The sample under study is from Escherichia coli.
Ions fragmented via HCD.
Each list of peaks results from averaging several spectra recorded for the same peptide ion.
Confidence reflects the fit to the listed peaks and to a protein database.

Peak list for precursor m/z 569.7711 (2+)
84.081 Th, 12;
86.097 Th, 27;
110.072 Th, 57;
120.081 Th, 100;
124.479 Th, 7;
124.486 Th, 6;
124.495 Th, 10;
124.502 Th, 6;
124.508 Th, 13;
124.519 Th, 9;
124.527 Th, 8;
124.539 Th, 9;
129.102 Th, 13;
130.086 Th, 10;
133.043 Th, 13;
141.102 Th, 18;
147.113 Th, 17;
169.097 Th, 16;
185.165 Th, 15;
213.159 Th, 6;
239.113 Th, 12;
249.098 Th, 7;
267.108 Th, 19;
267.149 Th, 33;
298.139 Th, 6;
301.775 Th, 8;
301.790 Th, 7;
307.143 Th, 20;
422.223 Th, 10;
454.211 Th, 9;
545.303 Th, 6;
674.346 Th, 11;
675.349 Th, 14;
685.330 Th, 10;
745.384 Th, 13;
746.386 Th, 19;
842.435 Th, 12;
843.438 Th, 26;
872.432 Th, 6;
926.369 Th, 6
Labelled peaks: K-17 immonium 84.081 | L/I immonium 86.097 | H immonium 110.072 | F immonium 120.081 | y(1)-18 129.102 | y(1)-17 130.086 | C(cam) immonium 133.043 | y(1) 147.113 | a(2) 239.113 | b(2)-18 249.098 | b(2) 267.108 | y(2) 307.143 | y(3) 454.211 | b(6) 685.330 | y(7) 872.432
Putative peptide: HEAYLAFC[Carbamidomethyl]K
Conf.: 99%
Modifications: carbamidomethylation on C8
Monoisotopic mass: 1137.5277 Da
Intensity explained: 53%
Source protein: HTH-type transcriptional regulator TreR (treR, P36673)
Taxon: Escherichia coli